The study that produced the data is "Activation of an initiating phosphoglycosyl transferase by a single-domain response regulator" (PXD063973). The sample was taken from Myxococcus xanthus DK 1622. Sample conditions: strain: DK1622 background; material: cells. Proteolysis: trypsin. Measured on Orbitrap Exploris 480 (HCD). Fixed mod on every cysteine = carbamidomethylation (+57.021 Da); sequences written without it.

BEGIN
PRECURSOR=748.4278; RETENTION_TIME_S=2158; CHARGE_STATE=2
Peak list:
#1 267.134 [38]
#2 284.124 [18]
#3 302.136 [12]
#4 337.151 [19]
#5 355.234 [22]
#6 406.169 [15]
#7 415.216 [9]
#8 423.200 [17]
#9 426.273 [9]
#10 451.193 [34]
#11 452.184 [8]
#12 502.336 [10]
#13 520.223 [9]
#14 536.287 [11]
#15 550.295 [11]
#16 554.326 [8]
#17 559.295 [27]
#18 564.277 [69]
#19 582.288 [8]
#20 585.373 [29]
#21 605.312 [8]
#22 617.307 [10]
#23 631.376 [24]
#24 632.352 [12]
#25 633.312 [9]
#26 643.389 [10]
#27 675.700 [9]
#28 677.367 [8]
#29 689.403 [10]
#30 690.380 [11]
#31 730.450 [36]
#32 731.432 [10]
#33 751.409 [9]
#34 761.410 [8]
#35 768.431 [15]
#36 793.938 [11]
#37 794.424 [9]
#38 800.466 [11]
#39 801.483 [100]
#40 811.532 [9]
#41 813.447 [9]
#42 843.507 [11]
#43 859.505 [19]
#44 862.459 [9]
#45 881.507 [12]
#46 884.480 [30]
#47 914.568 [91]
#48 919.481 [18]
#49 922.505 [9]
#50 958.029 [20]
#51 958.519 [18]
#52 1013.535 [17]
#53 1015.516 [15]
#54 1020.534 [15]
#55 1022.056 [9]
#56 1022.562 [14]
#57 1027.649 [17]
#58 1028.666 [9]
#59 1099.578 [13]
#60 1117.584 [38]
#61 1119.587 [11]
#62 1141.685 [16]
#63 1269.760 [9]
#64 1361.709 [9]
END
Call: EPQNLLAVETLLR, probability 0.99
PTMs: none; Formula: C66H114N18O21; Theoretical neutral mass: 1494.8406 Da; Error: +0.3 ppm; Intensity explained: 39%; Bond coverage: 8 of 12; Order taken from the database: E1-P2, T10-R13
Marked peaks: 801.483 (y7), 914.568 (y8), 564.277 (b5-H2O), 730.450 (y6), 451.193 (b4-H2O), 631.376 (y5), 337.151 (b3-H2O), 1027.649 (y9), 1141.685 (y10), 502.336 (y4), 1269.760 (y11), 582.288 (b5), 452.184 (b4-NH3), 677.367 (b6-H2O)